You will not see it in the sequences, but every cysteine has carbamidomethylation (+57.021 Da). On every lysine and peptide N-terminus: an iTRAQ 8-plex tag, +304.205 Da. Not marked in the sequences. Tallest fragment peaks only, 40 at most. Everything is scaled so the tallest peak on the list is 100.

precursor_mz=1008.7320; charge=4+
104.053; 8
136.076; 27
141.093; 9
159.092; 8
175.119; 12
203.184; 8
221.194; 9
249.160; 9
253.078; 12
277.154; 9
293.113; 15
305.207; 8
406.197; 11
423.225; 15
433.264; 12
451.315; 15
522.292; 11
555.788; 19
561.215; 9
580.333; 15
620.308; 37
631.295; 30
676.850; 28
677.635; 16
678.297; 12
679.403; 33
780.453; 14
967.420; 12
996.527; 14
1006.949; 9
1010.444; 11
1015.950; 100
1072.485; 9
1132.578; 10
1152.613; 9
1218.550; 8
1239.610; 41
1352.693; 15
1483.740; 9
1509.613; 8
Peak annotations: 175.119 (y1) | 631.295 (y5) | 1010.444 (y8) | 1509.613 (y12) | 967.420 (y16 2+) | 1015.950 (y17 2+) | 677.635 (y17 3+) | 1072.485 (y18 2+) | 1218.550 (y20 2+) | 433.264 (b2) | 580.333 (b3) | 679.403 (b4) | 780.453 (b5) | 996.527 (b7) | 1239.610 (b10) | 1352.693 (b11) | 1483.740 (b12) | 1006.949 (y17-H2O 2+) | 249.160 (int(LY-CO)) | 277.154 (int(LY)) | 293.113 (int(YE)) | 406.197 (int(LYE)) | 423.225 (int(PPVE)) | 522.292 (int(PPVEV)) | 104.053 (M immonium) | 136.076 (Y immonium)
Possible sequences:
#1 GAFVTTDGGELMLYELPPVEVHSCDQNHPCQAR	very strong
PTMs: only the fixed ones; Elemental formula: C166[13C]7H267N48[15N]O56S3; Calculated mass: 4030.8919 Da; Share of listed intensity explained: 71%; Bonds covered: 16 of 32; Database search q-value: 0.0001; Species: Penaeus vannamei; Cleavage: one end was not made by the enzyme; Order not fixed by the main ion series: G1-A2, T6-D7, G8-E10, Y14-E15, P18-V21, H22-D25, Q26-H28, P29-A32

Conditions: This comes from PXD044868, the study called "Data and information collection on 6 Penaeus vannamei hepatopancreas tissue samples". The sample originates from Penaeus vannamei. Sample details: material: hepatopancreas; treatment: white spot syndrome virus infection; time: 12 h post infection. Peptides were generated by digestion with trypsin. Run on Q Exactive HF.